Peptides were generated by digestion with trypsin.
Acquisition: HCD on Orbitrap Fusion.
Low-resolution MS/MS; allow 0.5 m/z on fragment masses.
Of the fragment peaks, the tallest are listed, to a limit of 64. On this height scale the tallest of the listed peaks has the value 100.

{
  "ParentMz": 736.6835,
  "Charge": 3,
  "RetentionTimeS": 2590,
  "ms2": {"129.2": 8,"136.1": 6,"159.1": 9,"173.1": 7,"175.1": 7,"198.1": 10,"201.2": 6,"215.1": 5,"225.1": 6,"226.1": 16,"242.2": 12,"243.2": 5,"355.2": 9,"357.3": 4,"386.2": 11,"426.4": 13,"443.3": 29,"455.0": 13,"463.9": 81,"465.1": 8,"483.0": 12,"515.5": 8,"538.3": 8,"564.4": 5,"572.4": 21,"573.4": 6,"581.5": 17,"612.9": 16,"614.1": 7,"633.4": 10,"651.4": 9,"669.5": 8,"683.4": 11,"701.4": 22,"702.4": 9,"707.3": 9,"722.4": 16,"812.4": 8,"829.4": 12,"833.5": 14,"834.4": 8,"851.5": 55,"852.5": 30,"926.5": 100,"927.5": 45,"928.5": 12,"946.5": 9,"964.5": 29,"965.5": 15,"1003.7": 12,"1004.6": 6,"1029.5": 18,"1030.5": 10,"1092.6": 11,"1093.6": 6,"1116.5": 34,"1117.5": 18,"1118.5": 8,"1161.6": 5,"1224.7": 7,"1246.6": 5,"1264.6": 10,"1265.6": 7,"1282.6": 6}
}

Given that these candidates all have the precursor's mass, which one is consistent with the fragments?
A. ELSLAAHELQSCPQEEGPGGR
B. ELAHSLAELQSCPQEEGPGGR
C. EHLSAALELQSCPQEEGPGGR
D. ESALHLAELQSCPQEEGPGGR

Best fit: B
Per candidate, the matched b and y ions number 20 for A, 22 for B, 19 for C and 20 for D.

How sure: 99%
Fragment ions: 926.5 (y9); 463.9 (y9(2+)); 851.5 (b8); 927.5 (y9+i); 1116.5 (y11); 852.5 (b8+i); 964.5 (b9); 443.3 (y5); 701.4 (y7); 572.4 (y6); 1029.5 (y10); 1117.5 (y11+i); 581.5 (b11-18(2+)); 226.1 (b4(2+) or b2-17); 722.4 (b7); 965.5 (b9+i); 833.5 (b8-18); 426.4 (b8(2+)); 483.0 (b9(2+)); 829.4 (y8); 386.2 (y4); 1092.6 (b10); 1030.5 (y10+i); 1264.6 (b12-18); 702.4 (y7+i); 651.4 (b6); 946.5 (b9-18); 515.5 (y10(2+)); 538.3 (b5); 834.4 (b8-18+i); 812.4 (y8-17); 175.1 (y1); 1093.6 (b10+i); 1282.6 (b12); 573.4 (y6+i); 225.1 (b2-18); 1161.6 (b11-18); 243.2 (b2)